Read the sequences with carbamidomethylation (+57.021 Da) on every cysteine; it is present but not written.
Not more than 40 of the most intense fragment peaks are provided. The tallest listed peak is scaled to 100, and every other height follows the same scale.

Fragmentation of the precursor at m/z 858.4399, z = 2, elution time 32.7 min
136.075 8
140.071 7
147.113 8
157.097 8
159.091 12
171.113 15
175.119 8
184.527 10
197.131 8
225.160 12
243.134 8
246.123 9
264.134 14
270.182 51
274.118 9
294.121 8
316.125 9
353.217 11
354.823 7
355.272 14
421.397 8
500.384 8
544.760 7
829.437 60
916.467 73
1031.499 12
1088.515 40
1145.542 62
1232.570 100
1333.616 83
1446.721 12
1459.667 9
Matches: {"IGVLTSGGDSPGMNAAIR": 0.99}
Intensity explained: 73%
Backbone bonds with an ion: 10 of 17
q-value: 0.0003
Neutral mass: 1714.865 Da
Fragment matches:
157.097  int(GV)
171.113  b2
175.119  y1
270.182  b3
544.760  y11++
829.437  y8
916.467  y9
1031.499  y10
1088.515  y11
1145.542  y12
1232.570  y13
1333.616  y14

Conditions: Proteolytic enzyme: trypsin. The fragmentation method was HCD, and the measurements were made on Q Exactive HF.